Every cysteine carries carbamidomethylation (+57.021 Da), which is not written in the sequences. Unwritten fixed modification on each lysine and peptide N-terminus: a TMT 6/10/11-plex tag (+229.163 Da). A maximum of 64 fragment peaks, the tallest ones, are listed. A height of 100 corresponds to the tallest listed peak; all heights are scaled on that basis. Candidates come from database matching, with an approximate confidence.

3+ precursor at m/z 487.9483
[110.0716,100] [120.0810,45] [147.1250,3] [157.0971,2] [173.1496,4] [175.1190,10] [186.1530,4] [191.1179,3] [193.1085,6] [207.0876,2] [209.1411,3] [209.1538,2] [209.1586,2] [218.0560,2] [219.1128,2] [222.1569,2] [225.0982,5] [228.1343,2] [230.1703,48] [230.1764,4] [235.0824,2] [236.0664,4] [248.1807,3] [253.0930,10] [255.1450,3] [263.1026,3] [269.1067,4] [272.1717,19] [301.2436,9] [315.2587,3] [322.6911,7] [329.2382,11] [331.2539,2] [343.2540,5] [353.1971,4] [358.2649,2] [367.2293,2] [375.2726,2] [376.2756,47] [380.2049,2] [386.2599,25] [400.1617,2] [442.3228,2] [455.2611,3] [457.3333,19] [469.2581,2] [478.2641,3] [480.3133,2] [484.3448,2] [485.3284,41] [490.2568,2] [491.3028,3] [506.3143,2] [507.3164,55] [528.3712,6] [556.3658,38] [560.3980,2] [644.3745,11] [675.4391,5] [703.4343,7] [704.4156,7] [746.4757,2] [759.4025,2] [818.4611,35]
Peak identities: 376.2756 [y1 +K] | 507.3164 [y2 +M] | 644.3745 [y3 +H] | 322.6911 [y3^2] | 759.4025 [y4 +D] | 380.2049 [y4^2] | 329.2382 [b1 +V] | 386.2599 [b2 +G] | 485.3284 [b3 +V] | 556.3658 [b4 +A] | 703.4343 [b5 +F] | 818.4611 [b6 +D] | 478.2641 [b7^2 +H] | 469.2581 [b7-H2O^2] | 301.2436 [a1] | 358.2649 [a2] | 457.3333 [a3] | 528.3712 [a4] | 675.4391 [a5] | 157.0971 [internal GV] | 191.1179 [internal AF-CO] | 219.1128 [internal AF] | 225.0982 [internal DH-CO] | 228.1343 [internal GVA] | 253.0930 [internal DH] | 263.1026 [internal FD] | 269.1067 [internal HM] | 400.1617 [internal FDH] | 110.0716 [imm(H)] | 120.0810 [imm(F)] | 230.1703 [whole tag]
Suggested sequence: VGVAFDHMK
Confidence: 0.99
Other contenders: none
Modifications: only the fixed ones
Chemical formula: C61[13C]8H110N14[15N]2O16S
Bonds covered: 8 of 8
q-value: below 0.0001
Protein match: Zinc phosphodiesterase ELAC protein 2 (ELAC2, Q9BQ52)
Organism: Homo sapiens
Residues the ladder does not order: none

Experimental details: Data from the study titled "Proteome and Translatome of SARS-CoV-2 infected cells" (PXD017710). Taxonomy: Homo sapiens. Recorded for this sample: run type: fraction series; material: cells; fraction: 6. The protein sample was treated with trypsin for digestion. Fragment spectra were generated by HCD and measured on Q Exactive HF.